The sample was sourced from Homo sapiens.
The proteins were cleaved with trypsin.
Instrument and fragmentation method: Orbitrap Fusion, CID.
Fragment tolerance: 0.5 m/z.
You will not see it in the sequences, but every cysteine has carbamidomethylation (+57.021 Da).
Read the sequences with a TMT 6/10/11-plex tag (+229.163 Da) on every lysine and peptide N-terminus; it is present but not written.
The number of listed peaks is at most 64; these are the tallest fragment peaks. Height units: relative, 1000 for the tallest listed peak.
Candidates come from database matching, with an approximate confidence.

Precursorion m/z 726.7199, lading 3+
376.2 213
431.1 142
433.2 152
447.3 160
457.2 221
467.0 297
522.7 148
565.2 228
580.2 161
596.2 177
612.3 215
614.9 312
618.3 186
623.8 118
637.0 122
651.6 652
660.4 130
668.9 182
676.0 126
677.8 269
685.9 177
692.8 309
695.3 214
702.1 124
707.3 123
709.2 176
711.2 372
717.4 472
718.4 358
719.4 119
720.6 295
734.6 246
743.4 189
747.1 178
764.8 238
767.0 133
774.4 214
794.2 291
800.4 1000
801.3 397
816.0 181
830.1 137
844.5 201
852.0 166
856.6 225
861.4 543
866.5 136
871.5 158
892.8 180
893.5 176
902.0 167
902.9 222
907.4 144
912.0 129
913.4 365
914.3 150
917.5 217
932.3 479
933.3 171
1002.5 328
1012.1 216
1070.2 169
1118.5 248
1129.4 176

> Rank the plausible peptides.
DDIINIFSVASGHLYER (99%)

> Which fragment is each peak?
431.1 = y7(2+); 467.0 = y3 or y8(2+); 580.2 = y4; 614.9 = b9-H2O(2+); 623.8 = b9(2+); 717.4 = y5; 774.4 = y6; 800.4 = b5; 801.3 = b5 isotope; 856.6 = b14(2+); 861.4 = y7; 913.4 = b6; 914.3 = b6 isotope; 917.5 = y16(2+); 932.3 = y8; 933.3 = y8 isotope; 1002.5 = b16(2+); 1118.5 = y10

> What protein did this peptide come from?
UDP-glucose:glycoprotein glucosyltransferase 1 (UGGT1, Q9NYU2), residues 1253 to 1269.

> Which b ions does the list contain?
b5, b6, b9, b14 and b16.

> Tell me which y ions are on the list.
y4, y5, y6, y7, y8, y10 and y16.

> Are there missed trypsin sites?
Zero.